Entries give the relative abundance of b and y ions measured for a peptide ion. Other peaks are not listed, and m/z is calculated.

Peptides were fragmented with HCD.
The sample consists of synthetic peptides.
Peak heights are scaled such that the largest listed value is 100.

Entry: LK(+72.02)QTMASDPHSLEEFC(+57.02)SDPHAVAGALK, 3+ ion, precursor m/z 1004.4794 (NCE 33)
147.113	26	y1
260.197	9	y2
314.207	78	b2
331.234	7	y3
388.255	17	y4
432.259	14	y9²⁺
442.266	23	b3
459.293	27	y5
543.314	10	b4
558.361	20	y6
629.398	17	y7
863.510	100	y9
1065.569	10	y11

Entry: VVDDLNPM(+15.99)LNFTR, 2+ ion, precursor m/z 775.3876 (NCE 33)
175.119	91	y1
199.144	36	b2
276.167	10	y2
314.171	11	b3
429.198	30	b4
447.729	16	y7²⁺
537.278	12	y4
650.362	18	y5
753.378	15	b7
894.450	100	y7
1008.493	51	y8
1013.497	17	b9
1121.577	18	y9
1351.631	22	y11

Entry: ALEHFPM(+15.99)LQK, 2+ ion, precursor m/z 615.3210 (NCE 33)
147.113	49	y1
185.128	56	b2
275.171	17	y2
314.171	5	b3
348.179	7	b6²⁺
388.255	16	y3
421.697	21	b7²⁺
451.230	45	b4
458.739	40	y7²⁺
523.260	12	y8²⁺
579.802	11	y9²⁺
598.298	88	b5
632.344	100	y5
695.351	7	b6
779.412	70	y6
842.387	33	b7
916.471	21	y7
955.471	16	b8
1045.514	13	y8
1083.529	10	b9